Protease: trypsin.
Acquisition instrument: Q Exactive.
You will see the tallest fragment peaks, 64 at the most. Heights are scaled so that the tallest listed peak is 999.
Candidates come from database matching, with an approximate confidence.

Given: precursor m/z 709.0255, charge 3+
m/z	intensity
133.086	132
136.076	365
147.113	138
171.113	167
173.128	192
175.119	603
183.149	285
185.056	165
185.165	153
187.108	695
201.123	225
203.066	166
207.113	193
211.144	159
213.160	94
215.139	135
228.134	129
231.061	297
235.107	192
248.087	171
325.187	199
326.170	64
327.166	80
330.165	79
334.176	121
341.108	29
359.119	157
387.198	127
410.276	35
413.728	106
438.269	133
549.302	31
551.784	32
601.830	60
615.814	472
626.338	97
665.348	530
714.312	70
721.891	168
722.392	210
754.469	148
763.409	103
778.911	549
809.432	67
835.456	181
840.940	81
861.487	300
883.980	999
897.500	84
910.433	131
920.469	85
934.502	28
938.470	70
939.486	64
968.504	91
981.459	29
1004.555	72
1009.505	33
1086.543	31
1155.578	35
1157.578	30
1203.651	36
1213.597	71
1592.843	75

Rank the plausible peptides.
DDQPINLVGAFESPVRPDR [very high]

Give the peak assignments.
y1 = 175.119, int. PI-CO = 183.149, int. LV-CO = 185.165, a2 = 203.066, int. PI = 211.144, int. LV = 213.160, int. IN = 228.134, b2 = 231.061, int. PIN = 325.187, b3-H2O = 341.108, b3 = 359.119, y3 = 387.198, y7(2+) = 413.728, int. PINL = 438.269, y9(2+) = 551.784, y11(2+) = 615.814, y12(2+) = 665.348, y13(2+) = 721.891, y6-NH3 = 722.392, y14(2+) = 778.911, y7-NH3 = 809.432, y15(2+) = 835.456, y16(2+) = 883.980, y8-NH3 = 938.470, y10-H2O = 1155.578, y11-NH3 = 1213.597

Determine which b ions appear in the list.
b2 and b3.

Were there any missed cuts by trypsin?
None were missed.

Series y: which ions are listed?
y1, y3, y7, y9, y11, y12, y13, y14, y15 and y16.

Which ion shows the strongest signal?
m/z: 883.980 | Ion: y16(2+) | Description: the last 16 residues (PINLVGAFESPVRPDR), charge 2+